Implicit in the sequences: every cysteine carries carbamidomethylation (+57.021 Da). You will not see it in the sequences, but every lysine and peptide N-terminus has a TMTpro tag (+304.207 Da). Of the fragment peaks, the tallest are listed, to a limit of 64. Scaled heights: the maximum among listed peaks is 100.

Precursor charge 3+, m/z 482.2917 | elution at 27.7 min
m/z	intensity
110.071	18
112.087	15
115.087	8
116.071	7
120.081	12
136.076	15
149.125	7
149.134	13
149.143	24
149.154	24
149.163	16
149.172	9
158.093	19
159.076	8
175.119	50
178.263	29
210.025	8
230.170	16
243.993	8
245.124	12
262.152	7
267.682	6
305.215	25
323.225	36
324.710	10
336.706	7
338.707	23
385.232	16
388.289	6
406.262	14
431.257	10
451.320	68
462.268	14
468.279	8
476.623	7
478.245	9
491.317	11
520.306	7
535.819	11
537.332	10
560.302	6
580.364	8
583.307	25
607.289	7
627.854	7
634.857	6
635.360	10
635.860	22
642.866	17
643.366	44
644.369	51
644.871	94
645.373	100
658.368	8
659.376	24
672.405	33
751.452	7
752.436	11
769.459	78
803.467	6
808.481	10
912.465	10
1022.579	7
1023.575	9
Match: TNRPPLSLSR
Confidence: 99%
Elemental formula: C56[13C]7H110N18[15N]2O18 | Calculated monoisotopic mass: 1443.8483 Da | Matched intensity: 32% | From protein: Large ribosomal subunit protein eL18 (Rpl18, P35980) | Residues: 56-65 | Order taken from the database: P5-L6
Ion assignments: 769.46 = y7; 175.12 = y1; 672.41 = y6; 305.22 = whole tag; 659.38 = b3-NH3; 338.71 = b3++; 158.09 = y1-NH3; 385.23 = y7++; 112.09 = Imm-R-NH3; 462.27 = y4; 406.26 = b1; 245.12 = y2-NH3; 535.82 = b7++; 752.44 = y7-NH3; 1023.58 = y9-NH3 13C; 1022.58 = y9-NH3; 336.71 = y6++; 751.45 = y7-H2O; 520.31 = b2; 262.15 = y2

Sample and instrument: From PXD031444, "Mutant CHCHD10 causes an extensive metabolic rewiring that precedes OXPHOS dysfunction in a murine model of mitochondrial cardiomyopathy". Sample from Mus musculus. Sample details: material: heart. Protein digestion was performed with trypsin. The peptide ions were fragmented by HCD; the mass spectrometer was Orbitrap Fusion Lumos.